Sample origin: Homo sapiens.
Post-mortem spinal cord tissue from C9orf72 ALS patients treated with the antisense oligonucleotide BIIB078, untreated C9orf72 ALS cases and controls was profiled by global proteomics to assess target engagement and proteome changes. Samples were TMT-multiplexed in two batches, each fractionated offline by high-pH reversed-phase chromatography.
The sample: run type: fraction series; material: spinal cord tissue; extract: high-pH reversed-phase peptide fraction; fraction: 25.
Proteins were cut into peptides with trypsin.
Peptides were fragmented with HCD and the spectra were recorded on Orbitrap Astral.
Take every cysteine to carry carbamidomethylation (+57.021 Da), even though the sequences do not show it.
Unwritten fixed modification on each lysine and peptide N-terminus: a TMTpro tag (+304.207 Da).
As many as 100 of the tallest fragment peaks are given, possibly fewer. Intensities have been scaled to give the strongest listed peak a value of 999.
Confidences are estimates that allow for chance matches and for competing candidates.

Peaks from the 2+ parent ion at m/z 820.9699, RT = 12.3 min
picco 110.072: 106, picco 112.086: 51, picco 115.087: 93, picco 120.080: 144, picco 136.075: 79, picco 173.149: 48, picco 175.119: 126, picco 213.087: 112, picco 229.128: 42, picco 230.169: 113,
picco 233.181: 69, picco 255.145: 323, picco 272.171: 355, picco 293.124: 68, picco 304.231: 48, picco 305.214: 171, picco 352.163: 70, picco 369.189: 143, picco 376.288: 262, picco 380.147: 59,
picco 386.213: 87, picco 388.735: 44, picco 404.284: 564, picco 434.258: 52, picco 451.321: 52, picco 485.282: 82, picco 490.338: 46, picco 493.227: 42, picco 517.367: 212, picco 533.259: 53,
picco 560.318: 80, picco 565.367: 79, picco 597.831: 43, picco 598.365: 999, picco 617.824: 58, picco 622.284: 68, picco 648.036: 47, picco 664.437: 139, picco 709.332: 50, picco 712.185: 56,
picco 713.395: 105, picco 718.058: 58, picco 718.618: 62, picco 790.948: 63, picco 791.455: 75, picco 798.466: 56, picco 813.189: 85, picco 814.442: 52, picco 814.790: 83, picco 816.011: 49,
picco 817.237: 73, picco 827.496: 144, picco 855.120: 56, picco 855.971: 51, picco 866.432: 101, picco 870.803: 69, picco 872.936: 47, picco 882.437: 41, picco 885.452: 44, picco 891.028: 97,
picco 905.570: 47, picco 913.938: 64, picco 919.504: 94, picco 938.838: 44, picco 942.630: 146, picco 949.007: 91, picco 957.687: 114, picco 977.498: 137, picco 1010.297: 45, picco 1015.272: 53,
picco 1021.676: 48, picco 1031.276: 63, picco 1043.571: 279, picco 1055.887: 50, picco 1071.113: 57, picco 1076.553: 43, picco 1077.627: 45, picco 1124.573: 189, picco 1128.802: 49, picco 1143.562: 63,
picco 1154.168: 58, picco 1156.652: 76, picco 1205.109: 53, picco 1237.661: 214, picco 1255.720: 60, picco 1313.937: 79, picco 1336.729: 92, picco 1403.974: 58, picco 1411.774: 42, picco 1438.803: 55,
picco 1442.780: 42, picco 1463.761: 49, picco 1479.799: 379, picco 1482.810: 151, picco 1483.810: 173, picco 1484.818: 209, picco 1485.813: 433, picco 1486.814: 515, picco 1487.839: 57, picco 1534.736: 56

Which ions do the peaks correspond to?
{"112.086": "immonium R-17", "120.080": "immonium F", "136.075": "immonium Y", "175.119": "y1", "255.145": "y2-17", "272.171": "y2", "305.214": "whole tag", "369.189": "y3-17", "376.288": "a1", "380.147": "internal YTD", "386.213": "y3", "404.284": "b1", "485.282": "y4", "493.227": "internal YTDL", "517.367": "b2", "598.365": "y5", "664.437": "b3", "713.395": "y6", "814.442": "y7", "827.496": "b4", "977.498": "y8", "1043.571": "b6", "1124.573": "y9", "1156.652": "b7", "1237.661": "y10", "1255.720": "b8"}

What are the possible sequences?
VLFYTDLVNPR (very strong)